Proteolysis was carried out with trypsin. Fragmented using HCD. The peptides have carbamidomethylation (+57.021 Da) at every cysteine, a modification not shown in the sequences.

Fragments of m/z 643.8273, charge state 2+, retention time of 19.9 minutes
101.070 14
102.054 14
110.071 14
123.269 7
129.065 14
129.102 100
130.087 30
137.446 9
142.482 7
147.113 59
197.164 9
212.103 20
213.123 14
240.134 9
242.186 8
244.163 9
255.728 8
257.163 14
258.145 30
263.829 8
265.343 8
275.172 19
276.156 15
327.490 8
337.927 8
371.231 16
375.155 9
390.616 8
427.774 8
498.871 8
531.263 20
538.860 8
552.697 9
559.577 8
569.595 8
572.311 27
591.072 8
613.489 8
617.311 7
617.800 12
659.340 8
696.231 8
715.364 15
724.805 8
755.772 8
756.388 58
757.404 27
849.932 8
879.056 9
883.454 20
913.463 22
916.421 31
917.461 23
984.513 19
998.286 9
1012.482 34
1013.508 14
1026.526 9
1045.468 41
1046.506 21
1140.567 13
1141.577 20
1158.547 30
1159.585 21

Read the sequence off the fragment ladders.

The precursor is at m/z 643.8273, its charge is 2+, and its neutral mass is 1285.640 Da.

The y series is read from the C-terminus and starts from water plus a proton (19.018):
y1 147.113: +128.095 = K
y2 275.172: +128.059 = Q
y 572.311: +297.139 = unidentified residues
y 659.340: +87.029 = S
y 756.388: +97.048 = P
y 916.421: +160.033 = C(+57.02)
y 1045.468: +129.047 = E
y 1158.547: +113.079 = L/I
From the last y ion to the intact peptide (MH+): 128.10 = K

Start at 1.007 (a proton) and follow the b series from the N-terminus:
b2 242.186: +241.179 = possibly K + L/I
b3 371.231: +129.045 = E
b4 531.263: +160.032 = C(+57.02)
b 1012.482: +481.219 = unidentified residues
Subtracting water and the last b ion from MH+: 256.15 = possibly K + Q

From these steps alone: KLECPS<297.139>QK. Any L could be I.

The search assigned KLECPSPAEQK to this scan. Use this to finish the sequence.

297.139 Da is PAE, whose residues add up to 297.132.
Total: 1285.634 Da calculated, 1285.640 Da from the precursor.

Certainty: very high, 99%
Ion assignments: 129.102 is y1-H2O, 147.113 is y1, 756.388 is y7, 1045.468 is y9, 1012.482 is b9, 916.421 is y8, 1158.547 is y10, 258.145 is y2-NH3, 130.087 is y1-NH3, 572.311 is y5, 531.263 is b4, 275.172 is y2, 371.231 is b3, 102.054 is immonium E, 257.163 is y2-H2O, 101.070 is immonium Q, 659.340 is y6, 242.186 is b2